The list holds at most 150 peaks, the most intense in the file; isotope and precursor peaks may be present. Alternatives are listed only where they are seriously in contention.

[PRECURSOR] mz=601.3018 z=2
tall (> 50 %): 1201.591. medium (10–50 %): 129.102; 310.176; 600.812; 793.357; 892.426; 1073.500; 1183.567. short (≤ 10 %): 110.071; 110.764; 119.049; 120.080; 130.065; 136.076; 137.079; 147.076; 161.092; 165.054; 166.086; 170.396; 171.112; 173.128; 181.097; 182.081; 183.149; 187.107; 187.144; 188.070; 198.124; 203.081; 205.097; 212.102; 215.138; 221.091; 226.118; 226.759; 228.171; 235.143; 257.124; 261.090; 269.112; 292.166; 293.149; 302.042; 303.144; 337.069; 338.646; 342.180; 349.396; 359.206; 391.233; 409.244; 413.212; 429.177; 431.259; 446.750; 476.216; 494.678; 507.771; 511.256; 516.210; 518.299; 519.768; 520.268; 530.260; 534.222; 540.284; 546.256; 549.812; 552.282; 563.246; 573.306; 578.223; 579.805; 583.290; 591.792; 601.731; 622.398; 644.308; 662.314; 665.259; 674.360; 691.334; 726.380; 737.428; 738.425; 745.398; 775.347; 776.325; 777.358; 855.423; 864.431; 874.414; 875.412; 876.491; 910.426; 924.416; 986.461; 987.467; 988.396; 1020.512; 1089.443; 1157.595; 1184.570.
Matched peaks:
  182.08 y1
  310.18 y2
  409.24 y3
  540.28 y4
  726.38 y6
  855.42 y7
  986.46 y8
  1073.50 y9
  476.22 b4
  563.25 b5
  662.31 b6
  793.36 b7
  892.43 b8
  1020.51 b9
  292.17 y2-H2O
  293.15 y2-NH3
  391.23 y3-H2O
  198.12 b2-H2O
  644.31 b6-H2O
  775.35 b7-H2O
  776.33 b7-NH3
  874.41 b8-H2O
  864.43 a8
  1201.59 precursor
  136.08 immonium Y
  137.08 immonium Y iso1
  875.41 b8-H2O iso1
  987.47 y8 iso1
Ranked matches:
1. KSMESVMVKY: confident
Modified residues: none
Molecular formula: C52H88N12O16S2
Mass error: +0.6 ppm
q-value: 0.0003
Observed mass: 1200.589 Da
Residues whose order the peaks leave open: none

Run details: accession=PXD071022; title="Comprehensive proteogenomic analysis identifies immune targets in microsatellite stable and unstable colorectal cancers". The analysed material came from Homo sapiens. Experimental condition: material: primary tumor tissue (colon); clinical group: colorectal adenocarcinoma; extract: HLA class I peptides (W6/32 immunoprecipitation). The workflow contained no protease digestion step. For these measurements the instrument was Orbitrap Ascend.